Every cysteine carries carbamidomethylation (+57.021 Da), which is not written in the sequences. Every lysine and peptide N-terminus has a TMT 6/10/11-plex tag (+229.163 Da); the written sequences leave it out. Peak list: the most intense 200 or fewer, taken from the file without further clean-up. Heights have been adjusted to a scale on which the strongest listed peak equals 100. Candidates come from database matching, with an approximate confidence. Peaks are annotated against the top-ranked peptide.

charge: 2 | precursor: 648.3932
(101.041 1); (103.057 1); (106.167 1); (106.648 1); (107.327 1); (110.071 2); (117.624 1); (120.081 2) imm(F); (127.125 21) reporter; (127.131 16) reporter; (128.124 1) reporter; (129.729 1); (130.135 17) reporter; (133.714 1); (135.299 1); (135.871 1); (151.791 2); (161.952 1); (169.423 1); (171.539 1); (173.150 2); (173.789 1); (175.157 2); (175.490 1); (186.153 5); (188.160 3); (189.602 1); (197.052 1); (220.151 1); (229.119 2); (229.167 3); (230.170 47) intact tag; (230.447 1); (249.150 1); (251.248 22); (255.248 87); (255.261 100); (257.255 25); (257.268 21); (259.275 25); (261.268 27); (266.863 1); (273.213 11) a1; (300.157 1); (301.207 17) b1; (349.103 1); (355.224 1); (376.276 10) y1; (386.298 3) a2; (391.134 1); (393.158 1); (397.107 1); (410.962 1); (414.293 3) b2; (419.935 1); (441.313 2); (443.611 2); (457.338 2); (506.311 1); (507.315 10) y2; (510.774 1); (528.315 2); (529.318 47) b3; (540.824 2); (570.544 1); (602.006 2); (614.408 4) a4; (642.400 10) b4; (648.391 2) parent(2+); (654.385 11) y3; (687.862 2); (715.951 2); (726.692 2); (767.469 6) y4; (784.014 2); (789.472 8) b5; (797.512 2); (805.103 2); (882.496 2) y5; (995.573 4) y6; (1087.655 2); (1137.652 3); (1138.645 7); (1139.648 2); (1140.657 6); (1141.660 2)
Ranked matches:
1) ALDIFMK | 99%
Modified residues: only the fixed ones; Chemical formula: C55[13C]8H104N10[15N]2O14S; Monoisotopic mass: 1294.7725 Da; Error: -0.5 ppm; Intensity explained: 38%; Cleavages seen: 6 of 6; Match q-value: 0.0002; Protein match: Uncharacterized protein (MGAL_10B083541, A0A8B6H0J3); Location: 127-133; Protein's organism: Mytilus galloprovincialis; Observed mass: 1294.772 Da

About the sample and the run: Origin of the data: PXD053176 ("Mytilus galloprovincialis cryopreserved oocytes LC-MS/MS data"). The biological source of the sample is Mytilus galloprovincialis. The sample: material: oocytes; multiplexed conditions: seawater control, DMSO 1.5 M, ethylene glycol 1.5 M, each cryoprotectant with flash freezing or monitored slow freezing; fraction: 6. The protein sample was treated with trypsin for digestion. MS/MS acquired on LTQ Orbitrap Elite.